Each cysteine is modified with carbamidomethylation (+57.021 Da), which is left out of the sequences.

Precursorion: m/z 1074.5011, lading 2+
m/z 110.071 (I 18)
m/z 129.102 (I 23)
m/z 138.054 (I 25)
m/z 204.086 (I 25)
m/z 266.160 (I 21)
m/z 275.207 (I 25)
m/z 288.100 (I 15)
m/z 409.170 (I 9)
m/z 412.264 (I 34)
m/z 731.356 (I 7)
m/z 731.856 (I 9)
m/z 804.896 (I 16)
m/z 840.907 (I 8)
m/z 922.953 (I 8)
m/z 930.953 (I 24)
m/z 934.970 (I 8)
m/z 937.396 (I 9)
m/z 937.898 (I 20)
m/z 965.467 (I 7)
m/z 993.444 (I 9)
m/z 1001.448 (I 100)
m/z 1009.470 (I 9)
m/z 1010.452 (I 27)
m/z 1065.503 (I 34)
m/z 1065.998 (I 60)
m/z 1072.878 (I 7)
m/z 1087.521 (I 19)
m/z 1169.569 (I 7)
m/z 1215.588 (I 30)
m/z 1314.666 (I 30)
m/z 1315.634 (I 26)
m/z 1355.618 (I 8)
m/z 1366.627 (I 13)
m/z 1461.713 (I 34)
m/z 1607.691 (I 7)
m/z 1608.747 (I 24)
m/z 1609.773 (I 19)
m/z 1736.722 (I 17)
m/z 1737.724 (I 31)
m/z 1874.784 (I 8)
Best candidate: MSSYAFFVQTCREEHKK
Posterior probability: 0.90
Also possible: nothing close
Modified residues: only the fixed ones
Error: -2.4 ppm
Intensity explained: 67%
Observed mass: 2146.988 Da
Stretches of unproven order: M1-S2, S3-A5, T10-E13
Assignments:
m/z 110.071 (I 18) [imm. H]
m/z 129.102 (I 23) [y1-H2O]
m/z 138.054 (I 25) [n/a]
m/z 204.086 (I 25) [n/a]
m/z 266.160 (I 21) [int. HK]
m/z 275.207 (I 25) [y2]
m/z 288.100 (I 15) [b3-H2O]
m/z 409.170 (I 9) [int. SSYA]
m/z 412.264 (I 34) [y3]
m/z 731.356 (I 7) [y11++]
m/z 731.856 (I 9) [y11++ M+1]
m/z 804.896 (I 16) [y12++]
m/z 840.907 (I 8) [n/a]
m/z 922.953 (I 8) [n/a]
m/z 930.953 (I 24) [n/a]
m/z 934.970 (I 8) [n/a]
m/z 937.396 (I 9) [b15++]
m/z 937.898 (I 20) [n/a]
m/z 965.467 (I 7) [y15++]
m/z 993.444 (I 9) [n/a]
m/z 1001.448 (I 100) [b16++]
m/z 1009.470 (I 9) [n/a]
m/z 1010.452 (I 27) [n/a]
m/z 1065.503 (I 34) [parent-H2O++]
m/z 1065.998 (I 60) [parent-NH3++]
m/z 1072.878 (I 7) [n/a]
m/z 1087.521 (I 19) [y8]
m/z 1169.569 (I 7) [n/a]
m/z 1215.588 (I 30) [y9]
m/z 1314.666 (I 30) [y10]
m/z 1315.634 (I 26) [n/a]
m/z 1355.618 (I 8) [n/a]
m/z 1366.627 (I 13) [n/a]
m/z 1461.713 (I 34) [y11]
m/z 1607.691 (I 7) [b13]
m/z 1608.747 (I 24) [n/a]
m/z 1609.773 (I 19) [n/a]
m/z 1736.722 (I 17) [b14]
m/z 1737.724 (I 31) [b14 M+1]
m/z 1874.784 (I 8) [n/a]

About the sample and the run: Taxon: Homo sapiens. Sample conditions: extract: whole proteome; method: triplex SILAC (light/medium/heavy), basic reversed-phase fractionation, Q Exactive; silac mix: light lenalidomide 1 uM, medium lenalidomide 10 uM, heavy DMSO; fraction: 16. Proteolysis was carried out with trypsin. Fragmentation: HCD.